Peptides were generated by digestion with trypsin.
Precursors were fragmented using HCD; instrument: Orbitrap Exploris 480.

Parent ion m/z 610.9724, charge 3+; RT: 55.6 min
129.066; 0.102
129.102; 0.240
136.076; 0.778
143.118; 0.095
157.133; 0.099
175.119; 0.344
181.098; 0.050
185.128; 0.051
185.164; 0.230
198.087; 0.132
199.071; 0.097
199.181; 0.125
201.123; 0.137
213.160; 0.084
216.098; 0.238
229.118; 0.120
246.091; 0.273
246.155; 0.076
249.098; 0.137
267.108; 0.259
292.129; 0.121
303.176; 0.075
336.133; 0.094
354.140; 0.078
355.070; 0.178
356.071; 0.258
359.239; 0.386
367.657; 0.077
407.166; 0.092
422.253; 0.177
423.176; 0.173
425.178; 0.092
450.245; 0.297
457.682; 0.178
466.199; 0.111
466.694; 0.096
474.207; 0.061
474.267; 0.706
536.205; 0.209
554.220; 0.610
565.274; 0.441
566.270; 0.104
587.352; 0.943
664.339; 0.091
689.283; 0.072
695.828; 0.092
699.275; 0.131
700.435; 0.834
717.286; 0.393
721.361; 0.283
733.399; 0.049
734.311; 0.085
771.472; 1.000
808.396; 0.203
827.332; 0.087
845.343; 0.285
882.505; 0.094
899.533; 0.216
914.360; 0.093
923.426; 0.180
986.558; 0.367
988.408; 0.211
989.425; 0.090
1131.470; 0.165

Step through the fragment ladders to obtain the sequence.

The precursor is at m/z 610.9724, its charge is 3+, and its neutral mass is 1829.895 Da.

y series read C-terminus first; origin at water plus a proton (19.018):
y1 175.119: +156.101 = R
y2 246.155: +71.036 = A
y3 359.239: +113.084 = L/I
y4 474.267: +115.028 = D
y5 587.352: +113.085 = L/I
y6 700.435: +113.083 = L/I
y7 771.472: +71.037 = A
y8 899.533: +128.061 = Q
y9 986.558: +87.025 = S
How far from the last y ion to MH+? 844.34 = an unread stretch

b ions, from the N-terminus, starting at a proton (1.007):
b2 267.108: +266.101 = maybe E + H; order not shown
b3 354.140: +87.032 = S
b4 425.178: +71.038 = A
b5 554.220: +129.042 = E
b6 717.286: +163.066 = Y
b7 845.343: +128.057 = Q
b ion 1131.470: +286.127 = an unread stretch

That gives {266.101}SAEYQSQALLDLAR; these steps do not settle the rest. I and L are not distinguished.

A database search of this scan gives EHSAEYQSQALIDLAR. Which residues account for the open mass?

266.101 Da is EH, whose residues add up to 266.102.
The whole peptide comes to 1829.891 Da, against 1829.895 measured.

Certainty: firm, 99%
Assigned peaks: Y immonium 136.076, internal AL-CO 157.133, y1 175.119, internal AL 185.128, internal QS-H2O 198.087, internal ID-CO 201.123, internal QS 216.098, internal ID 229.118, y2 246.155, b2-H2O 249.098, b2 267.108, internal YQ 292.129, b3-H2O 336.133, b3 354.140, y3 359.239, b4-H2O 407.166, b7^2 423.176, b4 425.178, b8-H2O^2 457.682, b8^2 466.694, y4 474.267, b5-H2O 536.205, b5 554.220, y5 587.352, b6-H2O 699.275, y6 700.435, b6 717.286, y7 771.472, b7-H2O 827.332, b7 845.343, y8-NH3 882.505, y8 899.533, b8-H2O 914.360, y9 986.558, b10 1131.470